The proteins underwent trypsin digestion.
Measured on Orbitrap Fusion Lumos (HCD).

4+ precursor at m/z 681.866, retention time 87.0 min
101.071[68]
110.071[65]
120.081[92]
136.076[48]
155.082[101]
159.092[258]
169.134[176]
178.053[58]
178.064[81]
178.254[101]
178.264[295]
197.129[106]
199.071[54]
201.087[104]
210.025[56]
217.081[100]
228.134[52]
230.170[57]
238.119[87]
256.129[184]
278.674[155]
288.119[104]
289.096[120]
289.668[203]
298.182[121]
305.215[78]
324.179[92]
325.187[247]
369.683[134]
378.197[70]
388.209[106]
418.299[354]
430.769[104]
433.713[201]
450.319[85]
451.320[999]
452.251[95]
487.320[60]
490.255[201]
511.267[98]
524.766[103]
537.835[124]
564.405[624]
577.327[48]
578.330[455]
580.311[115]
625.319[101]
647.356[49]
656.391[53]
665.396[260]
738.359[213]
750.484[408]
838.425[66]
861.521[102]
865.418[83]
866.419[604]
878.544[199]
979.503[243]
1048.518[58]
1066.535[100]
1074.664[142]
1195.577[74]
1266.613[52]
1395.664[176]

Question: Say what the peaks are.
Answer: 101.071 [imm(Q)], 155.082 [internal PG], 159.092 [imm(W)], 169.134 [internal PV-CO], 197.129 [internal PV], 199.071 [internal SE-H2O], 201.087 [internal EA], 217.081 [internal SE], 228.134 [internal VQ], 238.119 [internal PGT-H2O], 256.129 [internal PGT], 288.119 [internal SEA], 289.096 [internal C[Carbamidomethyl]Q], 305.215 [intact tag], 325.187 [internal PVQ], 418.299 [b1], 451.320 [y1], 452.251 [internal PGTPV], 511.267 [internal PVQW], 537.835 [y6^2+], 564.405 [y2], 578.330 [b2], 580.311 [internal PGTPVQ], 656.391 [y9-H2O^2+], 665.396 [y9^2+], 738.359 [b3], 750.484 [y3], 838.425 [a4], 861.521 [y4-NH3], 866.419 [b4], 878.544 [y4], 979.503 [b5], 1048.518 [b6-H2O], 1066.535 [b6], 1074.664 [y6], 1195.577 [b7], 1266.613 [b8], 1395.664 [b9]

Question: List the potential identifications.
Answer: [TMTpro]-LC[Carbamidomethyl]C[Carbamidomethyl]QLSEAEPGTPVQWLK[TMTpro] - confident, 99%